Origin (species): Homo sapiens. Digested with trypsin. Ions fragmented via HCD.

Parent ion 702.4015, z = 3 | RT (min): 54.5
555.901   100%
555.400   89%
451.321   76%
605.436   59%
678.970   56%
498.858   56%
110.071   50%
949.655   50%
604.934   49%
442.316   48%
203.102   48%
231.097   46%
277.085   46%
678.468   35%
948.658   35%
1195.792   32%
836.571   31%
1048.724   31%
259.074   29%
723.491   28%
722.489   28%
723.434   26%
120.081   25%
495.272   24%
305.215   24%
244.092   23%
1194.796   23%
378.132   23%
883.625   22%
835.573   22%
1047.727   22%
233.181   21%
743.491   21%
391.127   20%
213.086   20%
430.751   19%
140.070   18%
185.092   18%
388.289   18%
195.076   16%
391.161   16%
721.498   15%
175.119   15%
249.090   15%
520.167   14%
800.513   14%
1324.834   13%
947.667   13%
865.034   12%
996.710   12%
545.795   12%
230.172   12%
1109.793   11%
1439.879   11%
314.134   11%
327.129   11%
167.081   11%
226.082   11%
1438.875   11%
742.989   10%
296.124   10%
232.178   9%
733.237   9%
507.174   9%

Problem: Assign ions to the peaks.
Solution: 451.321 (y1 +K[TMTpro]); 883.625 (y2 +K[TMTpro]); 442.316 (y2++); 996.710 (y3 +I); 498.858 (y3++); 1109.793 (y4 +L); 555.400 (y4++); 604.934 (y5++ +V); 678.468 (y6++ +F); 742.989 (y7++ +E); 231.097 (b2 +TE); 378.132 (b3 +M[Oxidation]); 507.174 (b4 +E); 213.086 (b2-H2O); 314.134 (b3-CH4SO); 733.237 (b6-NH3); 203.102 (a2); 391.127 (internal-M[Oxidation]EN); 391.161 (internal-NEF); 120.081 (immonium F); 305.215 (cleaved tag); 555.901 (y4++ M+1); 605.436 (y5++ M+1); 678.970 (y6++ M+1)

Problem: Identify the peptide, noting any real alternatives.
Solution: TEM[Oxidation]ENEFVLIK[TMTpro]K[TMTpro] [99%]

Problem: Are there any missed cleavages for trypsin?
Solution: The missed-cleavage count is 1, with no cut after K11.

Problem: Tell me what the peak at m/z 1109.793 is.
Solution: m/z 1109.793 is due to y4, that is, the last 4 residues (LIKK), charge 1+.